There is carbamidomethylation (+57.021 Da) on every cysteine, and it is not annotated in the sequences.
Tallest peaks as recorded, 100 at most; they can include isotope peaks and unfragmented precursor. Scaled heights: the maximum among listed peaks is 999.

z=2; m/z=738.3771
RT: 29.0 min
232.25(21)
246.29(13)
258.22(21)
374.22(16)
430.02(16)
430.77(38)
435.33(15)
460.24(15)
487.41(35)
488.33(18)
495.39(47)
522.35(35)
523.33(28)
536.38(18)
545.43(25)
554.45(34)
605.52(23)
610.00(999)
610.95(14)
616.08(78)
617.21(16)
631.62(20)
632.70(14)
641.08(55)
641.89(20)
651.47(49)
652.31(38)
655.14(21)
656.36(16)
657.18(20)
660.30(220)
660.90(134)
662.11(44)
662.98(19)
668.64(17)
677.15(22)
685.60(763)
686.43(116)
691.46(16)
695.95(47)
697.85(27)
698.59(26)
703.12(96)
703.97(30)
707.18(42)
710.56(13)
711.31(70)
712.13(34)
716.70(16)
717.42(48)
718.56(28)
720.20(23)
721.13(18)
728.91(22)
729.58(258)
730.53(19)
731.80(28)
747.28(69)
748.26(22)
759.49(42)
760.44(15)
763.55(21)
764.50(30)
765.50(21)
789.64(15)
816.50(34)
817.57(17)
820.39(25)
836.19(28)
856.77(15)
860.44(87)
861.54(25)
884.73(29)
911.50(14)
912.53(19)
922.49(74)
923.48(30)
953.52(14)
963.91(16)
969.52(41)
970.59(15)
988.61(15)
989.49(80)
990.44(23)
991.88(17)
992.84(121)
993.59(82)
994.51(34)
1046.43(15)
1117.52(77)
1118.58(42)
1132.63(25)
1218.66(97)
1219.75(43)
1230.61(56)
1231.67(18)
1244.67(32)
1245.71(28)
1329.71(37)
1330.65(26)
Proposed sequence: GVTPQAYVDDVVGR
Match confidence: high, 99%
PTMs: none | Chemical formula: C64H102N18O22 | Theoretical neutral mass: 1474.7416 Da | Mass error: -1.3 ppm | Share of listed intensity explained: 37% | Backbone bonds with an ion: 6 of 13 | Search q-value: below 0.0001 | Precursor neutral mass: 1474.740 Da
Annotated peaks: 232.25 = y2; 258.22 = b3; 545.43 = y5; 554.45 = b6; 610.00 = y11++; 660.30 = y6; 717.42 = b7; 718.56 = b7 iso1; 729.58 = precursor-H2O++; 759.49 = y7; 760.44 = y7 iso1; 816.50 = b8; 817.57 = b8 iso1; 922.49 = y8; 923.48 = y8 iso1; 1218.66 = y11; 1219.75 = y11 iso1; 1244.67 = b12; 1245.71 = b12 iso1

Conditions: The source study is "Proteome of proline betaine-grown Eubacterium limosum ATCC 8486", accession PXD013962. The biological source of the sample is Eubacterium limosum. Recorded for this sample: strain: ATCC 8486; material: cells; medium: defined medium with 50 mM proline betaine; treatment: growth substrate proline betaine. Digestion was done with trypsin. The experiment used Orbitrap Fusion as its mass spectrometer. Fragment masses are of low resolution, good to about 0.5 m/z.